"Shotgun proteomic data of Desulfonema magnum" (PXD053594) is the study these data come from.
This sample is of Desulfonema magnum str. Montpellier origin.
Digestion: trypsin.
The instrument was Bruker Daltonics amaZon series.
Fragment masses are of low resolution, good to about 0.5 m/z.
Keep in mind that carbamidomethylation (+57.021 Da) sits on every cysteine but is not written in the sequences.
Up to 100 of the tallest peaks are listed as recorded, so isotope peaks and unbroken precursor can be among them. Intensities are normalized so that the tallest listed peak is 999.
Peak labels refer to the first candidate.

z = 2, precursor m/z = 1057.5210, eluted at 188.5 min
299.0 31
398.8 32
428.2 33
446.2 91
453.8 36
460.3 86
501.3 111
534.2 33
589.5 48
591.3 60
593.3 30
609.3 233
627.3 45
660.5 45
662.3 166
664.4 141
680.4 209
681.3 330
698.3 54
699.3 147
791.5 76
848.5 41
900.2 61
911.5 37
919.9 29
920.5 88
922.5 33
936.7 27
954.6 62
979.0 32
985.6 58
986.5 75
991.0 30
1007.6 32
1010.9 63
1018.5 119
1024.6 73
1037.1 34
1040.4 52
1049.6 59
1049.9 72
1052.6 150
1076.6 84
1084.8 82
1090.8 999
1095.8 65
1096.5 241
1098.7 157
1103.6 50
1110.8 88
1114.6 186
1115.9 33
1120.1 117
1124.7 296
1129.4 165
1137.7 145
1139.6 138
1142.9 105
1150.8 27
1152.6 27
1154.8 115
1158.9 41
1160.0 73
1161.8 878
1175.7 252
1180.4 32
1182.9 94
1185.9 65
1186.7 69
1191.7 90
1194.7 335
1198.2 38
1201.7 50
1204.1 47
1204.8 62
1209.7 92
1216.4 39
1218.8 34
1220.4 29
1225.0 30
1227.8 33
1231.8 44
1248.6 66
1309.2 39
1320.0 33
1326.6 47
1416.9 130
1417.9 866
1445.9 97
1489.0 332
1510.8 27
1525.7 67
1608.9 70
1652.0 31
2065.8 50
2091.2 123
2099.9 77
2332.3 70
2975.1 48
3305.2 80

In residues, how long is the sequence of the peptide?
Its length is 21 residues.

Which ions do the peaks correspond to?
- y4, 460.3
- y5 +E, 589.5
- y6 +A, 660.5
- y7 +M, 791.5
- y8 +E, 920.5
- y10 +AV, 1090.8
- y11 +A, 1161.8
- y12 +S, 1248.6
- y13 +A, 1320.0
- y14 +P, 1416.9
- y19²⁺, 979.0
- b6, 627.3
- b7 +A, 698.3
- b11, 1024.6
- b12 +A, 1095.8
- b13 +V, 1194.7
- b16 +EMA, 1525.7
- y12-NH3, 1231.8
- b5-H2O, 446.2
- b6-H2O, 609.3
- b7-H2O, 680.4
- b9-H2O, 848.5

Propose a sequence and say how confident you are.
TGSAFYAPASAAVEMAESILK
ID confidence: very strong